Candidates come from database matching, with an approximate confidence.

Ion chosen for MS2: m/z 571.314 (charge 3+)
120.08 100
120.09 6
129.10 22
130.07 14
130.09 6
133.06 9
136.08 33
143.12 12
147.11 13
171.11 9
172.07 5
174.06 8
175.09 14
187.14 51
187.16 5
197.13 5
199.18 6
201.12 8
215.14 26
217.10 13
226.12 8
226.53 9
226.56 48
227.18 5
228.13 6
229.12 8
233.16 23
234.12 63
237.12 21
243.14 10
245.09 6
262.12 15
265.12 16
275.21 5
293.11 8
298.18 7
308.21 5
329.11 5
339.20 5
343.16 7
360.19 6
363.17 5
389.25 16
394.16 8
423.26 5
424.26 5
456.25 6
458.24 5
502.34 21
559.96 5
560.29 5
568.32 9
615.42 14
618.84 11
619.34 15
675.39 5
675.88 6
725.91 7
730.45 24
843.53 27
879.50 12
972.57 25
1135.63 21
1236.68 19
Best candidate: NFTLTYELDILNKK [0.99]
Formula: C79H126N18O24
Monoisotopic mass: 1710.9192 Da
Cleavages seen: 12 of 13
Protein match: Phage protein (CBS1_03995, A0ABX5QRB5)
Location: 8-21
Neutral mass: 1710.920 Da
Peak identities: y1 at 147.11, y2 at 275.21, y3 at 389.25, y4 at 502.34, y5 at 615.42, y5 2+ at 308.21, y6 at 730.45, y7 at 843.53, y8 at 972.57, y9 at 1135.63, y9 2+ at 568.32, y10 at 1236.68, y10 2+ at 618.84, y11 2+ at 675.39, y12 2+ at 725.91, b2 at 262.12, b3 at 363.17, y1-H2O at 129.10, y1-NH3 at 130.09, b2-NH3 at 245.09, b4-H2O at 458.24, a2 at 234.12, internal-TL-CO at 187.14, internal-TL-H2O at 197.13, internal-IL-CO at 199.18, internal-LD-CO at 201.12, internal-TL at 215.14, internal-IL at 227.18, internal-LN at 228.13, internal-LD at 229.12, internal-TY-CO at 237.12, internal-NK at 243.14, internal-TY at 265.12, internal-YE at 293.11, internal-DILN at 456.25, imm F at 120.08, imm Y at 136.08, y10 2+ M+1 at 619.34

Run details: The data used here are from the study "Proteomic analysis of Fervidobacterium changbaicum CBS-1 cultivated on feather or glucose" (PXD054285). The sample was sourced from Fervidobacterium changbaicum. Recorded for this sample: strain: CBS-1; genome: CP026721. The peptides result from digestion with trypsin. Source instrument: Orbitrap Exploris 480.